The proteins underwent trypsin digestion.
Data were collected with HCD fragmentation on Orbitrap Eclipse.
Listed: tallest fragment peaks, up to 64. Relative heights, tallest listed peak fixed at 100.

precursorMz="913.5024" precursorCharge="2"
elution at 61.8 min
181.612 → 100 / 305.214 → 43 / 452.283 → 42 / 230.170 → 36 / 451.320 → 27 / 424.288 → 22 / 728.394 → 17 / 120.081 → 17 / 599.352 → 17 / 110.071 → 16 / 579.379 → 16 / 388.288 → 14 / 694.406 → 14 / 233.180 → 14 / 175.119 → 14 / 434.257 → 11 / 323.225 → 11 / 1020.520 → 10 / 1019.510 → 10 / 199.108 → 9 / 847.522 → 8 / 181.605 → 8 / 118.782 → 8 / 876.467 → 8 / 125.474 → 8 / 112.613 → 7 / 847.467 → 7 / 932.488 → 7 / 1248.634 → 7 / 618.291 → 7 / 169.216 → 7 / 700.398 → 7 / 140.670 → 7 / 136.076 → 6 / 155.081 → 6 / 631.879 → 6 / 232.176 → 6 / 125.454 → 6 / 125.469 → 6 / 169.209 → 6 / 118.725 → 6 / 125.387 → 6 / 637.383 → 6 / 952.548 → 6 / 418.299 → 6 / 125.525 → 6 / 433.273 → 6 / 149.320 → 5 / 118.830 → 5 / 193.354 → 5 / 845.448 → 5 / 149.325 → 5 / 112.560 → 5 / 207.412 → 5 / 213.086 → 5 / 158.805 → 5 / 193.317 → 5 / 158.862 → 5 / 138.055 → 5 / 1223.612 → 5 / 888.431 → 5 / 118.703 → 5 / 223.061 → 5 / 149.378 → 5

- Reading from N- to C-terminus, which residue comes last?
  Lysine [K].

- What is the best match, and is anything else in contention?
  {"[+304.2071]-FFEFGSLDQK[+304.2071]": 0.99}

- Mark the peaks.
  y1	451.32
y2	579.38
y3	694.41
b1	452.28
b2	599.35
b3	728.39
b5	932.49
b6	1019.51
a1	424.29
a3	700.40
imm F	120.08
intact tag	305.21
b6+i	1020.52

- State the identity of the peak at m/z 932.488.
  Peak m/z 932.488 -> b5: the first 5 residues (FFEFG), charge 1+.

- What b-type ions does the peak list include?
  b1, b2, b3, b5 and b6.

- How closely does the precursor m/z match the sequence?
  Calculation gives m/z 913.5026, hence an error of -0.3 ppm.